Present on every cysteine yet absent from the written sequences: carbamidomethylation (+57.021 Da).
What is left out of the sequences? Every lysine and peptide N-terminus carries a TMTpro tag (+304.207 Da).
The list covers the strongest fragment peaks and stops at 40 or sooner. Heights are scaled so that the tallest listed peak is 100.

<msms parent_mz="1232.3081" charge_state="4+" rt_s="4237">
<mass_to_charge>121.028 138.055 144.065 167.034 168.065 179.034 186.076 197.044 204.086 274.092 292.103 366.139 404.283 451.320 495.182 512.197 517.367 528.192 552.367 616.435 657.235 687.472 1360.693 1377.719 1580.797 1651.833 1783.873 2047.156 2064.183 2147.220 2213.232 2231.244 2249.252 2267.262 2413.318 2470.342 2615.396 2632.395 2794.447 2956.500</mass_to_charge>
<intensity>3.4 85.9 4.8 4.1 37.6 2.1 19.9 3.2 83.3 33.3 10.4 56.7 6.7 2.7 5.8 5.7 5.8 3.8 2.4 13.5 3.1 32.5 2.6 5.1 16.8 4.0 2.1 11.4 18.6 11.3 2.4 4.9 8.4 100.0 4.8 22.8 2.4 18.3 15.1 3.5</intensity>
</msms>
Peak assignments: [(451.320, "y1"), (552.367, "y2"), (1377.719, "y10"), (404.283, "b1"), (517.367, "b2"), (616.435, "b3"), (687.472, "b4"), (1360.693, "y10-NH3"), (138.055, "HexNAc fragment"), (144.065, "HexNAc fragment"), (168.065, "HexNAc-2H2O"), (186.076, "HexNAc-H2O"), (204.086, "HexNAc"), (274.092, "NeuAc-H2O"), (292.103, "NeuAc"), (366.139, "HexHexNAc"), (512.197, "HexHexNAcFuc"), (528.192, "Hex2HexNAc"), (657.235, "HexHexNAcNeuAc"), (2064.183, "Y0"), (2267.262, "Y1"), (2413.318, "Y1+Fuc"), (2470.342, "Y2"), (2632.395, "Y3"), (2794.447, "Y4"), (2956.500, "Y5")]
Peptide: VLVAPPSEEANTTK carrying about 2862 Da of N-glycan of unsettled composition
Match confidence: 0.90

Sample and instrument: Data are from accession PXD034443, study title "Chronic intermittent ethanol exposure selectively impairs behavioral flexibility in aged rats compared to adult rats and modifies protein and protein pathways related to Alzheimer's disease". The specimen is from Rattus norvegicus. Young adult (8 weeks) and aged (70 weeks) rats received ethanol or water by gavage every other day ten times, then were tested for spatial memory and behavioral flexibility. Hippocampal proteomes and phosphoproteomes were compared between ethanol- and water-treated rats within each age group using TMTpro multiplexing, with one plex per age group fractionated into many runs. The sample: material: hippocampus; time: aged (70 weeks old at start); tmt mix: ethanol gavage and water gavage rats; fraction: 22. The digestion used trypsin. Instrument for these spectra: Q Exactive HF.